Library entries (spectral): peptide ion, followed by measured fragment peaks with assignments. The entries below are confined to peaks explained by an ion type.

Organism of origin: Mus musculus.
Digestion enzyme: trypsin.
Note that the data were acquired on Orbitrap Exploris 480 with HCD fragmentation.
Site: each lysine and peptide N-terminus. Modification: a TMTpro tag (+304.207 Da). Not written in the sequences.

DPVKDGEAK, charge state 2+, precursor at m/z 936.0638
	305.216 (283) "tag ion"
	420.244 (999) "b1"
	451.323 (300) "y1"
	522.360 (243) "y2"
	616.367 (171) "b3"
	708.426 (592) "y4"
	726.445 (689) "y8(2+)"
	744.462 (271) "int PVKD"
	930.529 (128) "int PVKDGE"
	1048.673 (156) "b4"
	1163.700 (483) "b5"
	1255.759 (212) "y6"
	1349.770 (201) "b7"
	1420.807 (121) "b8"
	1451.882 (680) "y8"
Reliability: near certain, 99%

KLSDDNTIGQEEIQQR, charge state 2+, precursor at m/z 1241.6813
	175.120 (382) "y1"
	286.152 (70) "y2-NH3"
	303.179 (98) "y2"
	305.216 (121) "tag ion"
	414.212 (80) "y3-NH3"
	431.239 (195) "y3"
	544.323 (341) "y4"
	673.367 (243) "y5"
	709.528 (71) "a1"
	737.521 (601) "b1"
	802.410 (76) "y6"
	850.608 (154) "b2"
	930.469 (66) "y7"
	937.639 (86) "b3"
	961.514 (72) "b12-NH3(2+)"
	970.022 (51) "b12(2+)"
	987.492 (286) "y8"
	988.494 (294) "y8 M+1"
	1052.666 (266) "b4"
	1100.575 (151) "y9"
	1101.578 (198) "y9 M+1"
	1167.693 (220) "b5"
	1168.695 (234) "b5 M+1"
	1201.621 (103) "y10"
	1202.626 (126) "y10 M+1"
	1281.739 (78) "b6"
	1298.645 (121) "y11-NH3"
	1315.667 (621) "y11"
	1316.669 (999) "y11 M+1"
	1382.784 (66) "b7"
	1383.787 (95) "b7 M+1"
	1430.696 (373) "y12"
	1632.757 (89) "y14"
	1745.840 (119) "y15"
Reliability: near certain, 99%